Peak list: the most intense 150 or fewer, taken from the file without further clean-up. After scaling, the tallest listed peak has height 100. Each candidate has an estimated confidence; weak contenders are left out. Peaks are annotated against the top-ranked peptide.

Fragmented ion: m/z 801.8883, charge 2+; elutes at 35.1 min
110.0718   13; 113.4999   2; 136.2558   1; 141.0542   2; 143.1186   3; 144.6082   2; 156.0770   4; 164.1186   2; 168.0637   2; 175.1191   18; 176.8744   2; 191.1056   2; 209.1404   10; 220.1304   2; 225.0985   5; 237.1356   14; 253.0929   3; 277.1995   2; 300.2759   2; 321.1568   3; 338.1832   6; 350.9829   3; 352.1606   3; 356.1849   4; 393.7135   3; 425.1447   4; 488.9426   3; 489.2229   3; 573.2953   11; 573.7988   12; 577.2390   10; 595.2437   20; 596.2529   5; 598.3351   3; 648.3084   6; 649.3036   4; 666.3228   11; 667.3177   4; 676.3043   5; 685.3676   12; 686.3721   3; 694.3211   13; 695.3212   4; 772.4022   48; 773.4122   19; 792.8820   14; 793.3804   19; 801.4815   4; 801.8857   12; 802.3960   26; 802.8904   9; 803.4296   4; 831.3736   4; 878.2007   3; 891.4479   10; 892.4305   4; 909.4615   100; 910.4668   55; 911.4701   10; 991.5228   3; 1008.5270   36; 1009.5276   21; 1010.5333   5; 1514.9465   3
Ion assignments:
175.1191  y1 +R
338.1832  y2 +Y
598.3351  y4 +FI
685.3676  y5 +S
772.4022  y6 +S
909.4615  y7 +H
1008.5270  y8 +V
573.2953  y9²⁺ +H
595.2437  b6
694.3211  b7 +V
831.3736  b8 +H
321.1568  y2-NH3
891.4479  y7-H2O
892.4305  y7-NH3
577.2390  b6-H2O
676.3043  b7-H2O
143.1186  a2
666.3228  a7
792.8820  p-H2O²⁺
793.3804  p-NH3²⁺
801.8857  p²⁺
209.1404  int(HV-CO)
225.0985  int(HS)
237.1356  int(HV)
253.0929  int(N(deam)H)
352.1606  int(N(deam)HV)
425.1447  int(GDN(deam)H)
489.2229  int(N(deam)HVH)
110.0718  H immonium
573.7988  y9²⁺ M+1
686.3721  y5 M+1
695.3212  b7 M+1
773.4122  y6 M+1
910.4668  y7 M+1
911.4701  y7 M+2
1009.5276  y8 M+1
1010.5333  y8 M+2
Possible identities: {"GLGDN(deam)HVHSSFIYR": 0.99}
Chemical formula: C71H103N21O22
Calculated monoisotopic mass: 1601.7587 Da
Error: +2.1 ppm
Cleavages seen: 8 of 13
Protein: Bone morphogenetic protein 5 (BMP5, P22003)
Residues: 28-41
Protein's organism: Homo sapiens
Observed mass: 1601.762 Da
Order taken from the database: G1-N5, F11-I12

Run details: This sample is of Homo sapiens origin. Fragmentation technique: HCD.